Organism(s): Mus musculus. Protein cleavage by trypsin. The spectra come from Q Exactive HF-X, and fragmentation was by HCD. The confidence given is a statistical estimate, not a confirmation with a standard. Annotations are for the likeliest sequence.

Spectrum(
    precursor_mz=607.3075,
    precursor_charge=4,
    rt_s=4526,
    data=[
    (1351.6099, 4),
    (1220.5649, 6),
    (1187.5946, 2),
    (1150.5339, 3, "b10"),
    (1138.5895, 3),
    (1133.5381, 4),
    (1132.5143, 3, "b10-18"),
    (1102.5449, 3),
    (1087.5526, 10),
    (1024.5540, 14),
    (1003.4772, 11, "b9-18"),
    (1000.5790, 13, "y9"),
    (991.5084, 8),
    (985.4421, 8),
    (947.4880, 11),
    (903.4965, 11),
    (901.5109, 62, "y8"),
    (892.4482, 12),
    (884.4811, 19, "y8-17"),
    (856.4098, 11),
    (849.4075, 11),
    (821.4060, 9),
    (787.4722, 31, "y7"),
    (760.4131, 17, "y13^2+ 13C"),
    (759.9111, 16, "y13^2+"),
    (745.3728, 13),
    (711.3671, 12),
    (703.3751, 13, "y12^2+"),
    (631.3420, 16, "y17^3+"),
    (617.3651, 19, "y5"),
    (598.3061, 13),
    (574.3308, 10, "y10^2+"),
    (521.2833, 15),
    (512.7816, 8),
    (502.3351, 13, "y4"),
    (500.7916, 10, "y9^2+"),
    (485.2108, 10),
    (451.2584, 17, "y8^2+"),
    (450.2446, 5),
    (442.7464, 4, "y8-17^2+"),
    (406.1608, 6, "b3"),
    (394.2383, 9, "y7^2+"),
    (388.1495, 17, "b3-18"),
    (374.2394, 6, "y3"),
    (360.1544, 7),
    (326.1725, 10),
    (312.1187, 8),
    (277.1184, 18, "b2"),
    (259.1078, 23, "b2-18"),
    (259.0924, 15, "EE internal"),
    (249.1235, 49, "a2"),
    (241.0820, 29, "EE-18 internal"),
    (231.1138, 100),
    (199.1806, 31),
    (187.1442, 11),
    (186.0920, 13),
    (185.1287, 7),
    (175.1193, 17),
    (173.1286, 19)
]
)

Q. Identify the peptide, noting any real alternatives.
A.
#1 EFEEASSKLEEFVNGLDKQVK: 0.99

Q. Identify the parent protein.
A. Regulation of nuclear pre-mRNA domain-containing protein 2 (Rprd2, Q6NXI6), residues 260 to 280.

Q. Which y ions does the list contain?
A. y3, y4, y5, y7, y8, y9, y10, y12, y13 and y17.